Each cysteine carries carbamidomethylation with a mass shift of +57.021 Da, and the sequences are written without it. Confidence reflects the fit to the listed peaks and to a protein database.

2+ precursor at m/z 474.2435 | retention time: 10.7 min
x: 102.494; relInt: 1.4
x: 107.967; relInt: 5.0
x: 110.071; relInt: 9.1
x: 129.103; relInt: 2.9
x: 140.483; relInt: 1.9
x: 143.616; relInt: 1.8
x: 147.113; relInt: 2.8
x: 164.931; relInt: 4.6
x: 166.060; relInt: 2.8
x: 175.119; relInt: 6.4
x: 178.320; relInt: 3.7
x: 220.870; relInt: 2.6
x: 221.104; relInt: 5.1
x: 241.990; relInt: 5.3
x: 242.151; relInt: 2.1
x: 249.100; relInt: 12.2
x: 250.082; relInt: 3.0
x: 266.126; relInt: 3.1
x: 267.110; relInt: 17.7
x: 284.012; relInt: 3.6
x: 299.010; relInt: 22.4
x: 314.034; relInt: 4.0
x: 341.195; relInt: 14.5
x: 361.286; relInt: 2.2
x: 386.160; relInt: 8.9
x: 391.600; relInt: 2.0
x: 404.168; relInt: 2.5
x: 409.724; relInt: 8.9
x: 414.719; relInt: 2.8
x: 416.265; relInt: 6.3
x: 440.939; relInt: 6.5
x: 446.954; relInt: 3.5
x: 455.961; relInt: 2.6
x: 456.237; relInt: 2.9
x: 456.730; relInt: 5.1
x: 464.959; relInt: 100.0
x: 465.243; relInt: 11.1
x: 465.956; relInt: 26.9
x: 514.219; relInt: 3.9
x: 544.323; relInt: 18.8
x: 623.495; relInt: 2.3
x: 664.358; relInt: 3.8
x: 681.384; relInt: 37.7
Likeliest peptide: EHHQLQR
Match confidence: 0.99
Precursor mass error: -0.9 ppm
From protein: Dehydrogenase/reductase SDR family member 2, mitochondrial (DHRS2, Q13268)
Residues: 238-244
Observed mass: 946.472 Da
Residues the ladder does not order: L5-Q6
Assignments:
x: 102.494; relInt: 1.4; label: unassigned
x: 107.967; relInt: 5.0; label: unassigned
x: 110.071; relInt: 9.1; label: imm(H)
x: 129.103; relInt: 2.9; label: unassigned
x: 140.483; relInt: 1.9; label: unassigned
x: 143.616; relInt: 1.8; label: unassigned
x: 147.113; relInt: 2.8; label: unassigned
x: 164.931; relInt: 4.6; label: unassigned
x: 166.060; relInt: 2.8; label: unassigned
x: 175.119; relInt: 6.4; label: y1
x: 178.320; relInt: 3.7; label: unassigned
x: 220.870; relInt: 2.6; label: unassigned
x: 221.104; relInt: 5.1; label: unassigned
x: 241.990; relInt: 5.3; label: unassigned
x: 242.151; relInt: 2.1; label: int. QL
x: 249.100; relInt: 12.2; label: b2-H2O
x: 250.082; relInt: 3.0; label: unassigned
x: 266.126; relInt: 3.1; label: int. HQ
x: 267.110; relInt: 17.7; label: b2
x: 284.012; relInt: 3.6; label: unassigned
x: 299.010; relInt: 22.4; label: unassigned
x: 314.034; relInt: 4.0; label: unassigned
x: 341.195; relInt: 14.5; label: y5^2
x: 361.286; relInt: 2.2; label: unassigned
x: 386.160; relInt: 8.9; label: b3-H2O
x: 391.600; relInt: 2.0; label: unassigned
x: 404.168; relInt: 2.5; label: b3
x: 409.724; relInt: 8.9; label: y6^2
x: 414.719; relInt: 2.8; label: unassigned
x: 416.265; relInt: 6.3; label: y3
x: 440.939; relInt: 6.5; label: unassigned
x: 446.954; relInt: 3.5; label: unassigned
x: 455.961; relInt: 2.6; label: unassigned
x: 456.237; relInt: 2.9; label: unassigned
x: 456.730; relInt: 5.1; label: unassigned
x: 464.959; relInt: 100.0; label: unassigned
x: 465.243; relInt: 11.1; label: parent-H2O^2
x: 465.956; relInt: 26.9; label: unassigned
x: 514.219; relInt: 3.9; label: b4-H2O
x: 544.323; relInt: 18.8; label: y4
x: 623.495; relInt: 2.3; label: unassigned
x: 664.358; relInt: 3.8; label: y5-NH3
x: 681.384; relInt: 37.7; label: y5

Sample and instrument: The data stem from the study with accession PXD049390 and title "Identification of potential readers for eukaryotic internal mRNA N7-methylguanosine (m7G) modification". Organism of origin: Homo sapiens. Experimental condition: strain: HepG2; material: cell lysate; extract: biotinylated RNA probe streptavidin pull-down; fraction: gel band 07. The peptides come from proteins digested with trypsin. Instrument | Orbitrap Fusion Lumos.